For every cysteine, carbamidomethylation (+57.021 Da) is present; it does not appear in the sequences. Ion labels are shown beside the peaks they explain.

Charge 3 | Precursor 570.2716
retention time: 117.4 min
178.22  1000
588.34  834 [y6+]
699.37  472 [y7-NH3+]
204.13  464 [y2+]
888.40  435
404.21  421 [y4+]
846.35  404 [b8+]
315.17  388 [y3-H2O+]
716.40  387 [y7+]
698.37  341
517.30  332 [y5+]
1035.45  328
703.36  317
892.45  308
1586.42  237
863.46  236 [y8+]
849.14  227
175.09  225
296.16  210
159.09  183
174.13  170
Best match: SSDEIENAFQALAEGK (prob. 0.90)
Calculated monoisotopic mass: 1707.7952 Da
Precursor mass error: -1.3 ppm
Cleavages seen: 6 of 15
From protein: Spectrin alpha chain, erythrocytic 1 (SPTA1, P02549)
Protein positions: 2353-2368
Species: Homo sapiens
Stretches of unproven order: S1-A8, A13-E14, G15-K16

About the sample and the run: Species of origin: Homo sapiens. The sample: material: retinal pigment epithelium, organelle-enriched fraction; clinical group: early AMD (Minnesota Grading System stage 2). The protease used was trypsin. Instrument: Orbitrap Fusion Lumos.